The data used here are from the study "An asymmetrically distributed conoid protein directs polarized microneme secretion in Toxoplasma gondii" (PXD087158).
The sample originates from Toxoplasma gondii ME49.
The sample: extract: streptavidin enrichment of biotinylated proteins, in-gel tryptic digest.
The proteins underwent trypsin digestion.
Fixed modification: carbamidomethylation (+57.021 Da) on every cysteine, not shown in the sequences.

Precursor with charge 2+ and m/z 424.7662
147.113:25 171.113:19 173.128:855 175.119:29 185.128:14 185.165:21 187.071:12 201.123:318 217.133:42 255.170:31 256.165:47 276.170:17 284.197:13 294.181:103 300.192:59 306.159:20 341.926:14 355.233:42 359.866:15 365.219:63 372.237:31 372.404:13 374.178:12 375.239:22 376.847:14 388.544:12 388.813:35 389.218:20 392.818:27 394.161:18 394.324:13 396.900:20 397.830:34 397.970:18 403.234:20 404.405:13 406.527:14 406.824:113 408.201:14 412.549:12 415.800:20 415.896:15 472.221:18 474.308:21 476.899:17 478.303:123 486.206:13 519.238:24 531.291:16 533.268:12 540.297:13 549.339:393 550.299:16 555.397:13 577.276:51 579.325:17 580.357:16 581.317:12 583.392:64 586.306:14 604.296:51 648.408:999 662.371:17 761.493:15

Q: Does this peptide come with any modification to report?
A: The answer is no.

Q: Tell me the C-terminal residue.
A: Lysine, K.

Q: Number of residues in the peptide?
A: 8 residues long.

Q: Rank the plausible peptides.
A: SLVALAFK
Confidence: 99%

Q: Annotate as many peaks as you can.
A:
* 147.113 = y1+
* 171.113 = internal-VA
* 173.128 = a2+
* 185.128 = internal-AL
* 201.123 = b2+
* 256.165 = internal-ALA
* 276.170 = y2-H2O+
* 284.197 = internal-LVA
* 294.181 = y2+
* 300.192 = b3+
* 355.233 = internal-VALA
* 365.219 = y3+
* 403.234 = internal-ALAF
* 478.303 = y4+
* 549.339 = y5+
* 648.408 = y6+
* 761.493 = y7+

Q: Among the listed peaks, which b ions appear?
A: b2 and b3.

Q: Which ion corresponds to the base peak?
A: At m/z 648.408: y6+, corresponding to the last 6 residues (VALAFK), charge 1+.

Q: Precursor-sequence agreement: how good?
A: A theoretical m/z of 424.7656 puts the error at +1.3 ppm.

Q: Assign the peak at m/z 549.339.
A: At m/z 549.339 the ion is y5+, which denotes the last 5 residues (ALAFK), charge 1+.